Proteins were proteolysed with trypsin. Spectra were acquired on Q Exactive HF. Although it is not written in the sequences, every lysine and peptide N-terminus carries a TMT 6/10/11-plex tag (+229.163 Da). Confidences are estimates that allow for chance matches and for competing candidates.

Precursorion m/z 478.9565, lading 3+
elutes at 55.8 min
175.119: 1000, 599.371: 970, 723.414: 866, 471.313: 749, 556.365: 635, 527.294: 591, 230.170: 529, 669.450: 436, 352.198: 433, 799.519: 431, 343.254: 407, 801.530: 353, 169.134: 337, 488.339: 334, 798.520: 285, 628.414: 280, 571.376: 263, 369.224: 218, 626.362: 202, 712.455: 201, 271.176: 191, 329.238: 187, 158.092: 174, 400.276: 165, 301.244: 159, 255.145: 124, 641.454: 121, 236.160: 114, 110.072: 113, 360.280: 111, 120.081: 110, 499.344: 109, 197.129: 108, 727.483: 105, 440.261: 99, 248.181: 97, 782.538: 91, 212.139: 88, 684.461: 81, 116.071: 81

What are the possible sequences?
LQQLPVSAPPR - 99%

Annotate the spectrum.
175.12	y1
599.37	b3
723.41	y7
471.31	b2
527.29	y5
230.17	cleaved tag
352.20	y3-NH3
343.25	b1
169.13	int. PV-CO
571.38	a3
369.22	y3
626.36	y6
712.46	b4
158.09	y1-NH3
255.15	y2-NH3
197.13	int. PV
440.26	y4
684.46	a4

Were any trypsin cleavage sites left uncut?
No, none.

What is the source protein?
Titin (TTN, A0A5F5PKC5), residues 33605 to 33615.

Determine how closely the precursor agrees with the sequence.
The computed m/z is 478.9592; the error is therefore -5.6 ppm.

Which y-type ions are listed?
y1, y3, y4, y5, y6 and y7.